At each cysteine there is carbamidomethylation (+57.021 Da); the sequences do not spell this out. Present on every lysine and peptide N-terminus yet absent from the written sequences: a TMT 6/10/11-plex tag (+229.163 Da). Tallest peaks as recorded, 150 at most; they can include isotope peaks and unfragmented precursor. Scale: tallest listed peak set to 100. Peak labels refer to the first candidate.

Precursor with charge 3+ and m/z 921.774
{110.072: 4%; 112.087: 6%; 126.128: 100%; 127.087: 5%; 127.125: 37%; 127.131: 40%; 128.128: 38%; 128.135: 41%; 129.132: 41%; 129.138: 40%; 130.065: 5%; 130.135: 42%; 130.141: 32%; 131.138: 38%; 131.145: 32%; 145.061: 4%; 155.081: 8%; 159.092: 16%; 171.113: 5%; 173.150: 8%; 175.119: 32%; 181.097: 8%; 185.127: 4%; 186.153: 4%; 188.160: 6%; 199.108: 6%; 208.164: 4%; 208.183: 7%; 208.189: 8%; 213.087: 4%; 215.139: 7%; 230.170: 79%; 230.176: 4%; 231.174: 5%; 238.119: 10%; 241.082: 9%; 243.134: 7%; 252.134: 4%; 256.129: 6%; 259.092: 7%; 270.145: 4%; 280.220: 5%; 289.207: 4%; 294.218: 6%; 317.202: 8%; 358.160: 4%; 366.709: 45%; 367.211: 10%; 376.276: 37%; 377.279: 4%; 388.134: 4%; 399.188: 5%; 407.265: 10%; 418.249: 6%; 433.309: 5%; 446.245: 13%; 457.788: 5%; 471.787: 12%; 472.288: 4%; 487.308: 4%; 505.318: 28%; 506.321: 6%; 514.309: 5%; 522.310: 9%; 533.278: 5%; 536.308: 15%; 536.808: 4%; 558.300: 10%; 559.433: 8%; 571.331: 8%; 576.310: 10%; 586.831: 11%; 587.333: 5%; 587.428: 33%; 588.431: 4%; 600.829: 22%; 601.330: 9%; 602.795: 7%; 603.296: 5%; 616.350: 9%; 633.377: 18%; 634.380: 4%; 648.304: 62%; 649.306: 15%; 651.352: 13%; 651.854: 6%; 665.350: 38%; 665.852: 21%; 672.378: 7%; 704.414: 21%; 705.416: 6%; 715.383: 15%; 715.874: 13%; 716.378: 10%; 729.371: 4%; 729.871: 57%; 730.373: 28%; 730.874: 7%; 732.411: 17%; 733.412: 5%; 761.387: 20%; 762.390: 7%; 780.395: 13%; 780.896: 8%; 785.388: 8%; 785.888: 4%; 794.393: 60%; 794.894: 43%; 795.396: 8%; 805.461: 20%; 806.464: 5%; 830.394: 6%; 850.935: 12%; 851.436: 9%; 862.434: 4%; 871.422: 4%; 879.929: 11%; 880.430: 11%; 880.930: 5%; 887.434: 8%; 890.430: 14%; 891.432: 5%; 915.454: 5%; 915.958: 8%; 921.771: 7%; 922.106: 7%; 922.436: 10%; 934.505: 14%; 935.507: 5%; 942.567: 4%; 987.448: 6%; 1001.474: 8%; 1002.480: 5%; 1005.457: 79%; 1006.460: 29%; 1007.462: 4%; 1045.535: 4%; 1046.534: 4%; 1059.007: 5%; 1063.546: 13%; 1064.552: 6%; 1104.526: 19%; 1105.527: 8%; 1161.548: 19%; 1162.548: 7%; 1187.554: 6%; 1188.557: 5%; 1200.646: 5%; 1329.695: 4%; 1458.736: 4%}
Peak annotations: 175.119 y1, 732.411 y7, 366.709 y7++, 602.795 y11++, 830.394 y16++, 879.929 y17++, 317.202 b1, 446.245 b2, 533.278 b3, 648.304 b4, 761.387 b5, 890.430 b6, 1005.457 b7, 1104.526 b8, 1161.548 b9, 514.309 y4-NH3, 571.331 y5-NH3, 715.383 y7-NH3, 887.434 y9-NH3, 1001.474 y10-NH3, 1187.554 y11-NH3, 871.422 y17-NH3++, 987.448 b7-H2O, 289.207 a1, 418.249 a2, 862.434 a6, 921.771 precursor+++, 238.119 internal GPT-H2O, 252.134 internal PTA-H2O, 256.129 internal GPT, 270.145 internal PTA, 358.160 internal DLE, 399.188 internal PTAE, 112.087 imm R-NH3, 159.092 imm W, 230.170 whole tag, 126.128 tag reporter, 127.125 tag reporter, 127.131 tag reporter, 128.128 tag reporter, 128.135 tag reporter, 129.132 tag reporter, 129.138 tag reporter, 130.135 tag reporter, 130.141 tag reporter, 131.138 tag reporter, 131.145 tag reporter, 231.174 whole tag 13C, 367.211 y7++ 13C, 603.296 y11++ 13C, 649.306 b4 13C, 733.412 y7 13C, 762.390 b5 13C, 880.430 y17++ 13C, 880.930 y17++ 13C2, 891.432 b6 13C, 922.106 precursor+++ 13C, 922.436 precursor+++ 13C2, 1002.480 y10-NH3 13C, 1006.460 b7 13C, 1007.462 b7 13C2, 1105.527 b8 13C, 1162.548 b9 13C, 1188.557 y11-NH3 13C
Suggested sequence: SESDLEDVGPTAEWNGDGSGSLRR
How sure: very strong
Modifications: only the fixed ones
Chemical formula: C111[13C]4H180N33[15N]O45
Theoretical neutral mass: 2762.2946 Da
Matched intensity: 56%
Cleavages seen: 12 of 23
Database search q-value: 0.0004

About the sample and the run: Taxon: Homo sapiens. Sample details: run type: fraction series; material: cells; fraction: 1. Protein cleavage by trypsin. Run on Q Exactive HF, fragmented with HCD.